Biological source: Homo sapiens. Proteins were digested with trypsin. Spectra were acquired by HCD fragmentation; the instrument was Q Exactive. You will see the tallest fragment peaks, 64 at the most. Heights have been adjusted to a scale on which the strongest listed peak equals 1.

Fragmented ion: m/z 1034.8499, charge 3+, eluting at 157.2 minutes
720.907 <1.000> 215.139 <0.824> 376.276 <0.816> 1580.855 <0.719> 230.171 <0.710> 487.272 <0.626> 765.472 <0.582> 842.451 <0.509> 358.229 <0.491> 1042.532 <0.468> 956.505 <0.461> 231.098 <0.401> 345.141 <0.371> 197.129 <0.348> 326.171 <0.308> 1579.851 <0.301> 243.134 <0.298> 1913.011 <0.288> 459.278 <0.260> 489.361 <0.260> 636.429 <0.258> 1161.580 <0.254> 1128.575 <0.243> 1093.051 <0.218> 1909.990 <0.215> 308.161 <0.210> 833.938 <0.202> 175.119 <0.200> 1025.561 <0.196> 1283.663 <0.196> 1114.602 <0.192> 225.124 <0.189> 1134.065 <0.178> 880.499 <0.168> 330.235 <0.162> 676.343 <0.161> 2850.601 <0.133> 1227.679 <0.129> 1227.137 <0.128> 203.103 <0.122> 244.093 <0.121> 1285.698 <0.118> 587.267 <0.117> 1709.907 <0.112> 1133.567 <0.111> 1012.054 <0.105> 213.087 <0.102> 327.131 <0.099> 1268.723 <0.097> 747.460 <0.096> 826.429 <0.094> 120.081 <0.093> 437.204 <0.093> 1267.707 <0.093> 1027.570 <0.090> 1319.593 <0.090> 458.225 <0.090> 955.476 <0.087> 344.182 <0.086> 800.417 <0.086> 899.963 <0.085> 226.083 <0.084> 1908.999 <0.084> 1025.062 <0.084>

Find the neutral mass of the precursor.
Subtract 1.00728 from the m/z and multiply the result by 3: 3101.528 Da.

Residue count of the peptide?
It contains 25 residues.

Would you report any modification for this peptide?
Yes, the peptide bears oxidation on M7 and a TMT 6/10/11-plex tag on K25.

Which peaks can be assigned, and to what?
* 720.907 = y10^2
* 215.139 = a2
* 376.276 = y1
* 230.171 = cleaved tag
* 765.472 = y4
* 842.451 = y12^2
* 1042.532 = y16^2
* 956.505 = y14^2
* 231.098 = int. TE
* 345.141 = int. TEN
* 326.171 = b3-H2O
* 243.134 = b2
* 489.361 = y2
* 636.429 = y3
* 1128.575 = y18^2
* 1093.051 = y17^2
* 833.938 = y12-NH3^2
* 1114.602 = y7
* 225.124 = b2-H2O
* 880.499 = y5
* 1227.679 = y8
* 203.103 = int. TE-CO
* 244.093 = int. EN
* 587.267 = b5
* 213.087 = int. TE-H2O
* 327.131 = int. TEN-H2O
* 747.460 = y4-H2O
* 120.081 = imm F
* 1027.570 = y6
* 458.225 = int. ITEN
* 955.476 = b9-CH4SO
* 344.182 = b3
* 899.963 = y13^2
* 226.083 = int. EN-H2O

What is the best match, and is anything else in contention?
EITENLM(+15.99)ATGDLDQDGRISFDEFIK(+229.16) [90%]

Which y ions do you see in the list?
y1, y2, y3, y4, y5, y6, y7, y8, y10, y12, y13, y14, y16, y17 and y18.

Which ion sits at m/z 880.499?
m/z 880.499 is assigned as y5, that is, the last 5 residues (DEFIK), charge 1+.

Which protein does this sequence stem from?
Plastin-2 (LCP1, P13796), residues 52 to 76.